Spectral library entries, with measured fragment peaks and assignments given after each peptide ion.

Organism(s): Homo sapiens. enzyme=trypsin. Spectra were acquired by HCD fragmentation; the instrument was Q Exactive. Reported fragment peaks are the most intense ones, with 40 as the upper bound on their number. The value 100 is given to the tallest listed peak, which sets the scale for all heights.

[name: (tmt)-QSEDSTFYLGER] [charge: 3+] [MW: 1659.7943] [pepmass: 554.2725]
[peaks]
m/z 102.056 | relInt 21 | label immonium E
m/z 110.072 | relInt 30
m/z 116.071 | relInt 7
m/z 119.050 | relInt 7
m/z 120.081 | relInt 70 | label immonium F
m/z 136.076 | relInt 100 | label immonium Y
m/z 158.093 | relInt 12 | label y1-NH3
m/z 159.092 | relInt 7
m/z 175.119 | relInt 39 | label y1
m/z 200.083 | relInt 8
m/z 219.655 | relInt 8
m/z 230.171 | relInt 48 | label cleaved tag
m/z 283.144 | relInt 8
m/z 290.147 | relInt 20
m/z 329.240 | relInt 11
m/z 344.158 | relInt 10 | label y3-NH3
m/z 358.229 | relInt 19 | label b1
m/z 359.210 | relInt 8
m/z 361.184 | relInt 27 | label y3
m/z 376.277 | relInt 44
m/z 445.261 | relInt 15 | label b2
m/z 447.314 | relInt 8
m/z 460.261 | relInt 8
m/z 474.268 | relInt 35 | label y4
m/z 488.257 | relInt 43
m/z 491.306 | relInt 16
m/z 573.349 | relInt 10
m/z 574.297 | relInt 17
m/z 587.324 | relInt 8
m/z 601.341 | relInt 40
m/z 637.332 | relInt 42 | label y5
m/z 651.335 | relInt 13
m/z 689.332 | relInt 41 | label b4
m/z 714.425 | relInt 20
m/z 758.348 | relInt 14 | label b5-H2O
m/z 776.363 | relInt 13 | label b5
m/z 784.399 | relInt 19 | label y6
m/z 849.410 | relInt 8
m/z 859.401 | relInt 20 | label b6-H2O
m/z 877.406 | relInt 12 | label b6
END
ID confidence: 99%

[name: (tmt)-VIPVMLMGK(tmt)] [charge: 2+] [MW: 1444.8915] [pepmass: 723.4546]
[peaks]
m/z 101.071 | relInt 8
m/z 110.072 | relInt 18
m/z 120.081 | relInt 42
m/z 175.119 | relInt 12
m/z 188.160 | relInt 8
m/z 197.129 | relInt 7
m/z 230.171 | relInt 100 | label cleaved tag
m/z 248.181 | relInt 82
m/z 301.209 | relInt 9
m/z 301.245 | relInt 22 | label a1
m/z 328.170 | relInt 7 | label int PVM
m/z 329.239 | relInt 57 | label b1
m/z 376.276 | relInt 32 | label y1
m/z 414.328 | relInt 7 | label a2
m/z 429.266 | relInt 9
m/z 433.298 | relInt 18 | label y2
m/z 442.323 | relInt 34 | label b2
m/z 464.325 | relInt 10
m/z 473.330 | relInt 17
m/z 512.850 | relInt 27
m/z 546.382 | relInt 19
m/z 547.296 | relInt 10
m/z 564.339 | relInt 12 | label y3
m/z 650.875 | relInt 8
m/z 664.872 | relInt 8
m/z 677.422 | relInt 9 | label y4
m/z 687.342 | relInt 6
m/z 691.404 | relInt 7
m/z 728.414 | relInt 10
m/z 732.484 | relInt 6
m/z 762.710 | relInt 7
m/z 808.463 | relInt 11 | label y5
m/z 838.456 | relInt 7
m/z 872.471 | relInt 8
m/z 900.489 | relInt 7
m/z 1004.586 | relInt 37 | label y7
m/z 1006.037 | relInt 6
m/z 1006.564 | relInt 9
m/z 1117.671 | relInt 7 | label y8
m/z 1291.783 | relInt 6
END
ID confidence: 99%

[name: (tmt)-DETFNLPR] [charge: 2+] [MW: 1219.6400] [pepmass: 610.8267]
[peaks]
m/z 102.055 | relInt 14 | label immonium E
m/z 110.072 | relInt 39
m/z 120.081 | relInt 30 | label immonium F
m/z 136.076 | relInt 47
m/z 175.119 | relInt 31 | label y1
m/z 182.081 | relInt 18
m/z 197.129 | relInt 23
m/z 225.124 | relInt 12
m/z 230.078 | relInt 19
m/z 230.171 | relInt 72 | label cleaved tag
m/z 239.102 | relInt 15
m/z 255.146 | relInt 26 | label y2-NH3
m/z 272.173 | relInt 12 | label y2
m/z 273.213 | relInt 26
m/z 339.166 | relInt 22
m/z 345.194 | relInt 14 | label b1
m/z 355.070 | relInt 11
m/z 376.277 | relInt 53
m/z 408.189 | relInt 13
m/z 454.194 | relInt 32
m/z 505.318 | relInt 63
m/z 546.273 | relInt 59
m/z 575.289 | relInt 20 | label b3
m/z 604.389 | relInt 41
m/z 616.352 | relInt 12
m/z 673.373 | relInt 27
m/z 700.347 | relInt 100
m/z 722.357 | relInt 16 | label b4
m/z 744.410 | relInt 15
m/z 747.422 | relInt 13 | label y6
m/z 774.422 | relInt 14
m/z 785.439 | relInt 21
m/z 813.432 | relInt 39
m/z 836.400 | relInt 38 | label b5
m/z 857.486 | relInt 16
m/z 876.465 | relInt 16 | label y7
m/z 884.469 | relInt 28
m/z 902.476 | relInt 15
m/z 1062.523 | relInt 16
m/z 1063.521 | relInt 30
END
ID confidence: 99%

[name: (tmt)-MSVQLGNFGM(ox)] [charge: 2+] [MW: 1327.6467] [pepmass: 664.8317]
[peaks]
m/z 101.071 | relInt 15 | label immonium Q
m/z 102.055 | relInt 6 | label y1-CH4SO
m/z 110.072 | relInt 58
m/z 120.081 | relInt 72 | label immonium F
m/z 136.076 | relInt 27
m/z 141.103 | relInt 6
m/z 159.077 | relInt 48 | label y2-CH4SO
m/z 159.092 | relInt 10
m/z 166.053 | relInt 46 | label y1
m/z 175.119 | relInt 16
m/z 188.160 | relInt 8
m/z 223.075 | relInt 47 | label y2
m/z 230.171 | relInt 100 | label cleaved tag
m/z 248.181 | relInt 78
m/z 331.219 | relInt 6
m/z 333.217 | relInt 7 | label a1
m/z 361.212 | relInt 17 | label b1
m/z 370.143 | relInt 8 | label y3
m/z 376.277 | relInt 40
m/z 448.244 | relInt 34 | label b2
m/z 462.259 | relInt 13
m/z 463.313 | relInt 9
m/z 473.331 | relInt 19
m/z 477.324 | relInt 9
m/z 519.318 | relInt 15 | label a3
m/z 529.298 | relInt 7 | label b3-H2O
m/z 547.311 | relInt 48 | label b3
m/z 564.340 | relInt 9
m/z 575.344 | relInt 25
m/z 647.378 | relInt 15 | label a4
m/z 675.371 | relInt 84 | label b4
m/z 688.428 | relInt 14
m/z 732.318 | relInt 8
m/z 788.457 | relInt 21 | label b5
m/z 816.490 | relInt 8
m/z 845.479 | relInt 25 | label b6
m/z 931.528 | relInt 9 | label a7
m/z 959.518 | relInt 30 | label b7
m/z 989.463 | relInt 7
m/z 1157.554 | relInt 7
END
ID confidence: 99%

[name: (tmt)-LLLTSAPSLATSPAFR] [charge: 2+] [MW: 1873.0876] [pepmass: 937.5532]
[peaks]
m/z 110.072 | relInt 6
m/z 120.081 | relInt 7 | label immonium F
m/z 138.056 | relInt 5
m/z 169.098 | relInt 6 | label int AP
m/z 175.119 | relInt 20 | label y1
m/z 188.161 | relInt 7
m/z 230.171 | relInt 100 | label cleaved tag
m/z 248.182 | relInt 15
m/z 305.160 | relInt 5 | label y2-NH3
m/z 315.260 | relInt 39 | label a1
m/z 343.255 | relInt 77 | label b1
m/z 376.277 | relInt 11
m/z 428.347 | relInt 12 | label a2
m/z 456.338 | relInt 74 | label b2
m/z 473.255 | relInt 13 | label y4-NH3
m/z 473.328 | relInt 6
m/z 490.276 | relInt 11 | label y4
m/z 541.432 | relInt 7 | label a3
m/z 569.423 | relInt 35 | label b3
m/z 577.315 | relInt 7 | label y5
m/z 670.472 | relInt 21 | label b4
m/z 678.359 | relInt 6 | label y6
m/z 739.494 | relInt 15 | label b5-H2O
m/z 749.399 | relInt 7 | label y7
m/z 757.505 | relInt 25 | label b5
m/z 810.526 | relInt 13 | label b6-H2O
m/z 828.541 | relInt 28 | label b6
m/z 928.549 | relInt 7 | label p-H2O²⁺
m/z 1012.627 | relInt 10 | label b8
m/z 1029.539 | relInt 7 | label y10-NH3
m/z 1046.564 | relInt 51 | label y10
m/z 1117.602 | relInt 14 | label y11
m/z 1204.635 | relInt 30 | label y12
m/z 1305.684 | relInt 39 | label y13
m/z 1418.769 | relInt 32 | label y14
m/z 1531.847 | relInt 32 | label y15
m/z 1644.907 | relInt 10
m/z 1715.951 | relInt 8
m/z 1716.976 | relInt 26
m/z 1720.956 | relInt 9
END
ID confidence: 99%

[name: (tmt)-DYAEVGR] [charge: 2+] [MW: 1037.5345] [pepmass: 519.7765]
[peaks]
m/z 100.112 | relInt 11
m/z 102.055 | relInt 12 | label immonium E
m/z 110.072 | relInt 33
m/z 112.088 | relInt 22 | label immonium R-NH3
m/z 115.087 | relInt 12
m/z 116.071 | relInt 11
m/z 136.076 | relInt 18 | label immonium Y
m/z 158.093 | relInt 34 | label y1-NH3
m/z 175.119 | relInt 71 | label y1
m/z 215.115 | relInt 28 | label y2-NH3
m/z 230.171 | relInt 100 | label cleaved tag
m/z 232.141 | relInt 6 | label y2
m/z 272.171 | relInt 15
m/z 273.212 | relInt 15
m/z 288.203 | relInt 14
m/z 301.208 | relInt 6
m/z 314.181 | relInt 6 | label y3-NH3
m/z 319.217 | relInt 6
m/z 331.209 | relInt 51 | label y3
m/z 345.196 | relInt 42 | label b1
m/z 376.276 | relInt 23
m/z 416.233 | relInt 13
m/z 473.333 | relInt 31
m/z 487.767 | relInt 16
m/z 508.262 | relInt 22 | label b2
m/z 531.287 | relInt 7 | label y5
m/z 551.307 | relInt 7 | label a3
m/z 579.299 | relInt 41 | label b3
m/z 680.341 | relInt 19 | label a4
m/z 694.352 | relInt 74 | label y6
m/z 708.340 | relInt 97 | label b4
m/z 795.370 | relInt 19
m/z 807.406 | relInt 17 | label b5
m/z 809.369 | relInt 6
m/z 864.411 | relInt 17
m/z 878.484 | relInt 12
m/z 879.512 | relInt 22
m/z 880.407 | relInt 33
m/z 881.410 | relInt 68
m/z 884.425 | relInt 20
END
ID confidence: 99%